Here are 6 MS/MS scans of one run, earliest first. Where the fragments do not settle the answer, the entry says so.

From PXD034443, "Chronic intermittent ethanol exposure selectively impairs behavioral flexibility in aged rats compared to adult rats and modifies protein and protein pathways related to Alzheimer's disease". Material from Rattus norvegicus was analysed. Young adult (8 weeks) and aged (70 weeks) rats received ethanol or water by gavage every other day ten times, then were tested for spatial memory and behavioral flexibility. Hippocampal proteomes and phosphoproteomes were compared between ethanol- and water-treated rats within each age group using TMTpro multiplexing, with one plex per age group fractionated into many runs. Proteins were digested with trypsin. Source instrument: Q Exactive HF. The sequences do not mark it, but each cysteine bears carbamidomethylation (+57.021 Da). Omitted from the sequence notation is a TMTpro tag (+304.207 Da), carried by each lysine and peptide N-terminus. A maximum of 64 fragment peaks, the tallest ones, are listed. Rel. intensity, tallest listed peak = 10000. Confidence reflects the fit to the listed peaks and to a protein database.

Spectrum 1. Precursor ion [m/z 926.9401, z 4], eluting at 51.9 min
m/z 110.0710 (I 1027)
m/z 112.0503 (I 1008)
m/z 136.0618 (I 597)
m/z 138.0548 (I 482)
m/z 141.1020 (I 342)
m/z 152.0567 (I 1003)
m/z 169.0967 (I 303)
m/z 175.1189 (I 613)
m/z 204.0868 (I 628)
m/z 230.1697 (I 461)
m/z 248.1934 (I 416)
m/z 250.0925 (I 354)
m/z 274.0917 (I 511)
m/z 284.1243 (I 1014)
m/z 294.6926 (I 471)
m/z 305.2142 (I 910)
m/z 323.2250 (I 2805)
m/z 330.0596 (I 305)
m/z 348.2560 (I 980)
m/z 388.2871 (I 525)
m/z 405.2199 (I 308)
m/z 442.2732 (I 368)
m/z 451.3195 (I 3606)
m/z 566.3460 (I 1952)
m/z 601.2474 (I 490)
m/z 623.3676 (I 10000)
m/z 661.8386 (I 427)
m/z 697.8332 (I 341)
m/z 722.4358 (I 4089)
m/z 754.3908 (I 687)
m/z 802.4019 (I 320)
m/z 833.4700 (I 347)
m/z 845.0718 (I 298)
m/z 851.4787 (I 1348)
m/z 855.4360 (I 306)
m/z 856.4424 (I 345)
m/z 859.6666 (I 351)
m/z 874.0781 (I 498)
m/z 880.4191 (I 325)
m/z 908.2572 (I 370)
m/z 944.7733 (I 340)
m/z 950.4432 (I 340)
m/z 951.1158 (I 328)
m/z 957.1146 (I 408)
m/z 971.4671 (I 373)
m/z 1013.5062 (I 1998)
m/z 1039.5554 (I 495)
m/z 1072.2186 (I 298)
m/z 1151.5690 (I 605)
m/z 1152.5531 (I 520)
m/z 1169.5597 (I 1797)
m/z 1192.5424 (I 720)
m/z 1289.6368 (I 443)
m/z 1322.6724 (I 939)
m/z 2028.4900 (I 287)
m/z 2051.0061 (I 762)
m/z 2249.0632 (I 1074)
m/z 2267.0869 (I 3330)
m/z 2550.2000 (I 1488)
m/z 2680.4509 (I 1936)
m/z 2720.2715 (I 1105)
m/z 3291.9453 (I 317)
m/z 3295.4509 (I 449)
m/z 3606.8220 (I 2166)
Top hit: SSSSTTASSS(+79.97)PSTIVHGAHSEPADSTEVGDK (confidence 60%) / SSSSTTASS(+79.97)SPSTIVHGAHSEPADSTEVGDK (confidence 10%) / SSSSTTASSSPSTIVHGAHS(+79.97)EPADSTEVGDK (confidence 5%) / SSSSTTASSSPS(+79.97)TIVHGAHSEPADSTEVGDK (confidence 5%) / something else (confidence 20%)
Measured neutral mass: 3703.731 Da
Assigned peaks for the first candidate: 110.0710 is immonium H | 141.1020 is int(PA-CO) | 169.0967 is int(PA) | 284.1243 is int(PAD) | 305.2142 is whole tag | 451.3195 is y1 | 566.3460 is y2 | 601.2474 is int(PADSTE) | 623.3676 is y3 | 661.8386 is y10 2+ | 722.4358 is y4 | 754.3908 is b5 | 833.4700 is y5-H2O | 851.4787 is y5 | 855.4360 is b6 | 1013.5062 is b8 | 1039.5554 is y7 | 1169.5597 is b10-H3PO4 | 1322.6724 is y10

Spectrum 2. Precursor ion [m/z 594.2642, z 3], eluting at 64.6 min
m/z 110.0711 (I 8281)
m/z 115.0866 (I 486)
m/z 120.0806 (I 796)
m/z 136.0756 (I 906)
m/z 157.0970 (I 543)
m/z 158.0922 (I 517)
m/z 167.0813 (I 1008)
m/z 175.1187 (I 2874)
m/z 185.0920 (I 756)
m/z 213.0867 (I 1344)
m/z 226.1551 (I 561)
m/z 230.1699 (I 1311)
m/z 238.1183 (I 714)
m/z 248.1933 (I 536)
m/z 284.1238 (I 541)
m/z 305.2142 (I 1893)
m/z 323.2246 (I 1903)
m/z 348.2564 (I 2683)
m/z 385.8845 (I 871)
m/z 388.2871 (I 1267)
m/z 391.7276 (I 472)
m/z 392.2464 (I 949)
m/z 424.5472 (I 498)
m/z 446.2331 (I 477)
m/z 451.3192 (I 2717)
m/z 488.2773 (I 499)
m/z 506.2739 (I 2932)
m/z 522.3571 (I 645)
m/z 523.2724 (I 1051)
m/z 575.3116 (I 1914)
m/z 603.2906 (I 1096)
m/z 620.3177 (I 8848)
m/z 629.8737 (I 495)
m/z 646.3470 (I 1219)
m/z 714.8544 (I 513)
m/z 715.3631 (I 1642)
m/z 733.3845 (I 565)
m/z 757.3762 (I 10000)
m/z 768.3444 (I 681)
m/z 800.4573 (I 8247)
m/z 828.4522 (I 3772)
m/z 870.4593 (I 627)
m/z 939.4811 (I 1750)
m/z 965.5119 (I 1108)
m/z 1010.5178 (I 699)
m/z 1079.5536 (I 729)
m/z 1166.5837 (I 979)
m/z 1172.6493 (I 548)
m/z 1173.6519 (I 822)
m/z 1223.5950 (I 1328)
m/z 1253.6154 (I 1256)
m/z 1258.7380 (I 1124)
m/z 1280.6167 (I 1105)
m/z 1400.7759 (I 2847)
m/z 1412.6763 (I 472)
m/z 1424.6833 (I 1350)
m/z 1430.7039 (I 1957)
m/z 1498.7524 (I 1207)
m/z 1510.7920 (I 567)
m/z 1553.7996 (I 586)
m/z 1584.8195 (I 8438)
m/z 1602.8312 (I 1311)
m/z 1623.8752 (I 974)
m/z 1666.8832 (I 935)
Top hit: GGS(+79.97)SAS(+79.97)LHNSLMR (confidence 60%) / GGSS(+79.97)AS(+79.97)LHNSLMR (confidence 35%)
Measured neutral mass: 1779.771 Da
Assigned peaks for the first candidate: 110.0711 is immonium H | 158.0922 is y1-NH3 | 175.1187 is y1 | 305.2142 is whole tag | 488.2773 is b3-H3PO4 | 506.2739 is y4 | 575.3116 is b4-H3PO4 | 603.2906 is y5-NH3 | 620.3177 is y5 | 646.3470 is b5-H3PO4 | 757.3762 is y6 | 870.4593 is y7 | 939.4811 is y8-H3PO4 | 1010.5178 is y9-H3PO4

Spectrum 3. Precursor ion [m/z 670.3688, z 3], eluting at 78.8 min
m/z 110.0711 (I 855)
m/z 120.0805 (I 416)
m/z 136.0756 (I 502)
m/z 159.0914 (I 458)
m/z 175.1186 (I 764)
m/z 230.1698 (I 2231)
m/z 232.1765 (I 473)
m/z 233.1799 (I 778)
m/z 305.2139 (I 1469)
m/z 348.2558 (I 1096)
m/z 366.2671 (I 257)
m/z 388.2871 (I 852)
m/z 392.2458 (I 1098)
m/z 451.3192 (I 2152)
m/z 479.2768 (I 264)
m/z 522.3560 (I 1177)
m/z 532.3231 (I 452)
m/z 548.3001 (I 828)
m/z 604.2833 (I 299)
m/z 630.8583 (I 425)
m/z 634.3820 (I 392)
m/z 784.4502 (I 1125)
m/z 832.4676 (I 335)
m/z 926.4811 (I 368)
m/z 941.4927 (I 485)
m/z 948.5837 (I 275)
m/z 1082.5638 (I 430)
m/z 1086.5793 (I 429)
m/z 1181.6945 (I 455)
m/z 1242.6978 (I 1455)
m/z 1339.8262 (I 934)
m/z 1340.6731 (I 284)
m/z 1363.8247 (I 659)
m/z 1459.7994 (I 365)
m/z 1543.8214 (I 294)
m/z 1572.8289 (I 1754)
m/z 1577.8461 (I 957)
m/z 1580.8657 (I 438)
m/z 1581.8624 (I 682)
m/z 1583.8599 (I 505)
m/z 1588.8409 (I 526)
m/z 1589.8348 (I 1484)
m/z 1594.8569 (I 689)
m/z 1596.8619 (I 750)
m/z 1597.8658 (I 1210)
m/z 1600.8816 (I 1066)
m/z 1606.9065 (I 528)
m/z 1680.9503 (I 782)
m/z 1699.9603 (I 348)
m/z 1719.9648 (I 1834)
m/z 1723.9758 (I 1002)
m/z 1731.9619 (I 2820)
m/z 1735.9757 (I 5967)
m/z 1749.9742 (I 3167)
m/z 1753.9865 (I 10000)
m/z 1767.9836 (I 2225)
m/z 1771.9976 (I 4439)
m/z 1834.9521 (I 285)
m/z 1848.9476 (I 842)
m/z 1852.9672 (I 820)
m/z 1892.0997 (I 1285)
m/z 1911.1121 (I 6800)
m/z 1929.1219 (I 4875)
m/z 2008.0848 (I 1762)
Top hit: SSS(+79.97)FKDFAK (confidence 85%) / something else (confidence 15%)
Theoretical neutral mass: 2008.0852 Da
Precursor mass error: -0.3 ppm
Explained intensity: 13%
Measured neutral mass: 2008.085 Da
Assigned peaks: 120.0805 is immonium F | 305.2139 is whole tag | 392.2458 is b1 | 451.3192 is y1 | 479.2768 is b2 | 522.3560 is y2 | 548.3001 is b3-H3PO4 | 784.4502 is y4 | 1242.6978 is b6-H3PO4 | 1340.6731 is b6 | 1363.8247 is y6

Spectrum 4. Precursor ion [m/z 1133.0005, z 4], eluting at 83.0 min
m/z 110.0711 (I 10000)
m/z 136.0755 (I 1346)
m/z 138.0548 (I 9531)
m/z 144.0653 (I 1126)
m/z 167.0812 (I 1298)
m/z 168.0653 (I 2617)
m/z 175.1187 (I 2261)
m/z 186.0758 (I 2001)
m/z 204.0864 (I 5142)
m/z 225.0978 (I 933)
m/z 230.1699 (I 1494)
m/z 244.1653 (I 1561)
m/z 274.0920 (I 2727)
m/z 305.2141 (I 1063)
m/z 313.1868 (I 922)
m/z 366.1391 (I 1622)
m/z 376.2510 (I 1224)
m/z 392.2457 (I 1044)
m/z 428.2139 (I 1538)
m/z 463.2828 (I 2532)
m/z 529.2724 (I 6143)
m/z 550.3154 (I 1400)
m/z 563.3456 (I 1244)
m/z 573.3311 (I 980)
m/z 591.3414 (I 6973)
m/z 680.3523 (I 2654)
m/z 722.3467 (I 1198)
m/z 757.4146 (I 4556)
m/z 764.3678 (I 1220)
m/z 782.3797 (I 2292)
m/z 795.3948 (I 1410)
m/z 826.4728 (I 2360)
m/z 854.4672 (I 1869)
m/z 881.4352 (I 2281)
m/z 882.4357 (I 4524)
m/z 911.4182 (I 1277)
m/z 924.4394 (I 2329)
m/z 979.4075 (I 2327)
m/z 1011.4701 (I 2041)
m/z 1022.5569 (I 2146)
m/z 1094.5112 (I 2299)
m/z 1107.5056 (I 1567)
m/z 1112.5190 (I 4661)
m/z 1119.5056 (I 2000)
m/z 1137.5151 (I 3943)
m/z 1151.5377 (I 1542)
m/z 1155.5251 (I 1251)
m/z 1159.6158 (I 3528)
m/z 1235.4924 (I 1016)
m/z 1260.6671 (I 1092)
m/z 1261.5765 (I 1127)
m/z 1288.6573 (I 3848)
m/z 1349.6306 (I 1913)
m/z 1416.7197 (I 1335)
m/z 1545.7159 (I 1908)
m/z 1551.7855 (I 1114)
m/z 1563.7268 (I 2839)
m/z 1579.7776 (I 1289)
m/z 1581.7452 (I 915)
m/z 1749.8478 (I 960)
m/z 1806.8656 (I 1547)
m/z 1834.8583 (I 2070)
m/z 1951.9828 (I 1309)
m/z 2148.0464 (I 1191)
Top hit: ASQPS(+79.97)PPAHEAGYSTLAQSYTSDHPSELPEEPSS(+79.97)PQER (confidence 60%) / ASQPS(+79.97)PPAHEAGYSTLAQSYTSDHPSELPEEPS(+79.97)SPQER (confidence 30%)
Measured neutral mass: 4527.973 Da
Assigned peaks for the first candidate: 110.0711 is immonium H | 136.0755 is immonium Y | 175.1187 is y1 | 305.2141 is whole tag | 313.1868 is int(LAQ) | 376.2510 is b1 | 463.2828 is b2 | 529.2724 is y4 | 563.3456 is a3 | 573.3311 is b3-H2O | 591.3414 is b3 | 680.3523 is b11-H3PO4 2+ | 757.4146 is b5-H3PO4 | 782.3797 is y7-H3PO4 | 854.4672 is b6-H3PO4 | 911.4182 is y8-H3PO4 | 1022.5569 is b8-H3PO4 | 1137.5151 is y10-H3PO4 | 1159.6158 is b9-H3PO4 | 1235.4924 is y10 | 1288.6573 is b10-H3PO4 | 1416.7197 is b12-H3PO4 | 1563.7268 is y14-H3PO4 | 1579.7776 is b13-H3PO4 | 1951.9828 is b17-H3PO4

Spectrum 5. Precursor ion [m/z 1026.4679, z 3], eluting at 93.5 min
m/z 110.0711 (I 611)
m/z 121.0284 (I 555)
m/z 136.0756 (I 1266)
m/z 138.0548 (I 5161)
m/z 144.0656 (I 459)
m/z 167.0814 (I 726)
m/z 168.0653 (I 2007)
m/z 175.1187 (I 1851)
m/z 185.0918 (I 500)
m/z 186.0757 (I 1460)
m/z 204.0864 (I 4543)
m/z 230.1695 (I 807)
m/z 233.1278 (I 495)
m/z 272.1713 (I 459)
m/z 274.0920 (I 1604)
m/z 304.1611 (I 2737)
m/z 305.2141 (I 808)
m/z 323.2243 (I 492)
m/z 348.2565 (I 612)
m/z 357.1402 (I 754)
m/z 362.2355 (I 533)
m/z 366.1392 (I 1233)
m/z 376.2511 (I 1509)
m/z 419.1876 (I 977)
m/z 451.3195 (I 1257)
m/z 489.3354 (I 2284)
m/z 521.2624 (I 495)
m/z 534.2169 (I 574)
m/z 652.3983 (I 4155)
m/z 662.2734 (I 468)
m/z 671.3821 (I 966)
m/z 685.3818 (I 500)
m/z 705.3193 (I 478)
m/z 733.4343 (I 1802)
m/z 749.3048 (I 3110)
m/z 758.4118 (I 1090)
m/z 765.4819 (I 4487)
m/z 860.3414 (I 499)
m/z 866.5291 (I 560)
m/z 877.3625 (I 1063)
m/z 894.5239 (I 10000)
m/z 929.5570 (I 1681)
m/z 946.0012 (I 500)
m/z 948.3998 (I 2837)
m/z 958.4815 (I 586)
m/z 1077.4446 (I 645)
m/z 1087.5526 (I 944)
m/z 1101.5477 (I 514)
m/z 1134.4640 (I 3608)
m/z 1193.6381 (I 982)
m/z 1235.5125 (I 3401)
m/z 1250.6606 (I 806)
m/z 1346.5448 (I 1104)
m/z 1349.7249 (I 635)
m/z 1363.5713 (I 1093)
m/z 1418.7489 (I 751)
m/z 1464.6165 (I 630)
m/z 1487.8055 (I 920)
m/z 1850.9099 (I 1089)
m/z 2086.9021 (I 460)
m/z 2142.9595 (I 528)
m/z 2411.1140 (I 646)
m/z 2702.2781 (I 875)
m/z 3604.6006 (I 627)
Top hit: GPPEGSET(+79.97)M(+15.99)PYIDESPTMSPQLSAR (confidence 40%) / GPPEGSETM(+15.99)PYIDES(+79.97)PTMSPQLSAR (confidence 25%) / GPPEGSETM(+15.99)PY(+79.97)IDESPTMSPQLSAR (confidence 15%) / GPPEGS(+79.97)ETM(+15.99)PYIDESPTMSPQLSAR (confidence 10%)
Measured neutral mass: 3076.382 Da
Assigned peaks for the first candidate: 136.0756 is immonium Y | 175.1187 is y1 | 305.2141 is whole tag | 362.2355 is b1 | 671.3821 is y6 | 685.3818 is b4 | 758.4118 is y7 | 958.4815 is b7 | 1087.5526 is y10

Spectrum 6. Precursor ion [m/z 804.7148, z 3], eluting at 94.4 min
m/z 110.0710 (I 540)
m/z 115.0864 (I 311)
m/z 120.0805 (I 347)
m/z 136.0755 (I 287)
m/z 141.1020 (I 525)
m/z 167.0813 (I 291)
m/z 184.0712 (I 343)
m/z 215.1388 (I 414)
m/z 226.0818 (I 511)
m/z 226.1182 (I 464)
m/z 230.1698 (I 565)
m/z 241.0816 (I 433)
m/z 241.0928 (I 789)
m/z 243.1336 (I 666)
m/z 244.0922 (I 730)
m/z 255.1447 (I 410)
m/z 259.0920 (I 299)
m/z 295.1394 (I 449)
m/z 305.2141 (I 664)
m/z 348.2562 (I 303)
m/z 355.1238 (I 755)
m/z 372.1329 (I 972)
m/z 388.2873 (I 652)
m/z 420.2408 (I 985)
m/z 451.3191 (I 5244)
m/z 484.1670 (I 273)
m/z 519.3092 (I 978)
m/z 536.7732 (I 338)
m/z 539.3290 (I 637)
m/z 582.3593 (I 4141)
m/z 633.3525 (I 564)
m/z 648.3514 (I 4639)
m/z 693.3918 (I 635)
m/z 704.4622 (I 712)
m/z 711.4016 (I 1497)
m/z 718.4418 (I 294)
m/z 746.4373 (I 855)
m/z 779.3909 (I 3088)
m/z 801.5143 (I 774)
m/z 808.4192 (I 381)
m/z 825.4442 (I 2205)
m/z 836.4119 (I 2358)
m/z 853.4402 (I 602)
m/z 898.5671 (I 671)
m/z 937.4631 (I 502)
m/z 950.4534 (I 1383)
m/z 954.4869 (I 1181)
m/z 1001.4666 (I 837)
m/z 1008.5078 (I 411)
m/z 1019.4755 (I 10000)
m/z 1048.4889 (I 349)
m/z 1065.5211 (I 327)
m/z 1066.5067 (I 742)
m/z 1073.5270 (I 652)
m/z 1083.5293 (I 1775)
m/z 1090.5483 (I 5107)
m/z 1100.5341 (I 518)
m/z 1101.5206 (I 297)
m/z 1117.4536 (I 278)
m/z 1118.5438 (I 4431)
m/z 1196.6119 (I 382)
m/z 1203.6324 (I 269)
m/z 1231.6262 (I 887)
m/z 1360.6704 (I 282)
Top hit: DVEMGNS(+79.97)VIEENEMK (confidence 99%)
Theoretical neutral mass: 2411.1247 Da
Precursor mass error: -0.9 ppm
Explained intensity: 70%
Measured neutral mass: 2411.123 Da
Assigned peaks: 215.1388 is int(IE-CO) | 226.0818 is int(EN-H2O) | 241.0816 is int(EE-H2O) | 243.1336 is int(IE) | 244.0922 is int(EN) | 259.0920 is int(EE) | 305.2141 is whole tag | 420.2408 is b1 | 451.3191 is y1 | 519.3092 is b2 | 582.3593 is y2 | 648.3514 is b3 | 693.3918 is y3-H2O | 711.4016 is y3 | 779.3909 is b4 | 808.4192 is y4-NH3 | 825.4442 is y4 | 836.4119 is b5 | 937.4631 is y5-NH3 | 950.4534 is b6 | 954.4869 is y5 | 1019.4755 is b7-H3PO4 | 1065.5211 is y6-H2O | 1066.5067 is y6-NH3 | 1083.5293 is y6 | 1117.4536 is b7 | 1118.5438 is b8-H3PO4 | 1196.6119 is y7 | 1231.6262 is b9-H3PO4 | 1360.6704 is b10-H3PO4